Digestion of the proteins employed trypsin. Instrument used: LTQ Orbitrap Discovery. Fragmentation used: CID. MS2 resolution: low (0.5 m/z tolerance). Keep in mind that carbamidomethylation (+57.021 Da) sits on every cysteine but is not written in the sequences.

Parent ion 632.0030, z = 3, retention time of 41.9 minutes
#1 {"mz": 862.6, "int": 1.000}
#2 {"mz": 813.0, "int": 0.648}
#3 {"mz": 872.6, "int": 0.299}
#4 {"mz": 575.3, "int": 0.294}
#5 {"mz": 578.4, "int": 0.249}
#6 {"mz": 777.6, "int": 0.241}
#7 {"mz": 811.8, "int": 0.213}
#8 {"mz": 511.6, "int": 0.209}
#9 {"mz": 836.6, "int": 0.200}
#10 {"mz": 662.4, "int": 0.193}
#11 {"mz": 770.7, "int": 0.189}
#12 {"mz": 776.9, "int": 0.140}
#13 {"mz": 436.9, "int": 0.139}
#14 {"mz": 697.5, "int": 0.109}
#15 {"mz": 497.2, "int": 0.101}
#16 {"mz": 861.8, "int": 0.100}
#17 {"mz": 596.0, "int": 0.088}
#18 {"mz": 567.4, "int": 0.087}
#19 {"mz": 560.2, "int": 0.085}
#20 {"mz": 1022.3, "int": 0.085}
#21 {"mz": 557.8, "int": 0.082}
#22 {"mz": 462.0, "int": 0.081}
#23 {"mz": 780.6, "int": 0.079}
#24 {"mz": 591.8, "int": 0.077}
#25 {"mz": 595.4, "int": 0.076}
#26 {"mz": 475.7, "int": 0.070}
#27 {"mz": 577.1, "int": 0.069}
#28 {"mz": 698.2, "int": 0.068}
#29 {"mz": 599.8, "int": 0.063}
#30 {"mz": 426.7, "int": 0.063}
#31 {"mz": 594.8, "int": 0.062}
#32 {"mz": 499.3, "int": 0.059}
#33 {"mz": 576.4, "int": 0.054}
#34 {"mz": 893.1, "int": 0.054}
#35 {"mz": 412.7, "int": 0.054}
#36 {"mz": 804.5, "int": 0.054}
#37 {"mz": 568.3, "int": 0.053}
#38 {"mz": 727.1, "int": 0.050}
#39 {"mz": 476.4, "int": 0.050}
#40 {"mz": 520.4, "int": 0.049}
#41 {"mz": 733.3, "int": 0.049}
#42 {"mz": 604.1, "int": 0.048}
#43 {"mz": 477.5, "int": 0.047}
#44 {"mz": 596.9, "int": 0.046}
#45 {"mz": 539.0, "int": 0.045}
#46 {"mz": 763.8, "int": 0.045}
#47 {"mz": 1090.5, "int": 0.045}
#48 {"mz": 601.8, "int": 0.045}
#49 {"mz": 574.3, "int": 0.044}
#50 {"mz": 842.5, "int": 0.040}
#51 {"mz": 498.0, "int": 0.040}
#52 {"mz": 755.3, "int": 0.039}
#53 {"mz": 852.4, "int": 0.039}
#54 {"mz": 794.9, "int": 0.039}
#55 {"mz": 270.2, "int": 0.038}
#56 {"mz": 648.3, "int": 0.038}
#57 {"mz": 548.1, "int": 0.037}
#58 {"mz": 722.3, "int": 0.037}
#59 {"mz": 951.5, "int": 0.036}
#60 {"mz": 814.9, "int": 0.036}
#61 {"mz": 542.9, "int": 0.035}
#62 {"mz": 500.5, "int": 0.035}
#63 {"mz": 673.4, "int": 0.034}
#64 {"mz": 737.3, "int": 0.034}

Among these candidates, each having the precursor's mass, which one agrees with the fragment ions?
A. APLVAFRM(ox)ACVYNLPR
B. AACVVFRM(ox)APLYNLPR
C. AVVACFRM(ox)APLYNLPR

The answer is C.

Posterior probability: 0.99
Matched peaks: b3 at 270.2 | y7²⁺ at 436.9 | b8²⁺ at 476.4 | y4 at 499.3 | b9²⁺ at 511.6 | b10²⁺ at 560.2 | b6 at 648.3 | y5 at 662.4 | y11²⁺ at 697.5 | y12²⁺ at 777.6 | b7 at 804.5 | b14²⁺ at 811.8 | y13²⁺ at 813.0 | y14²⁺ at 862.6 | y7 at 872.6 | b8 at 951.5 | b9 at 1022.3 | y9 at 1090.5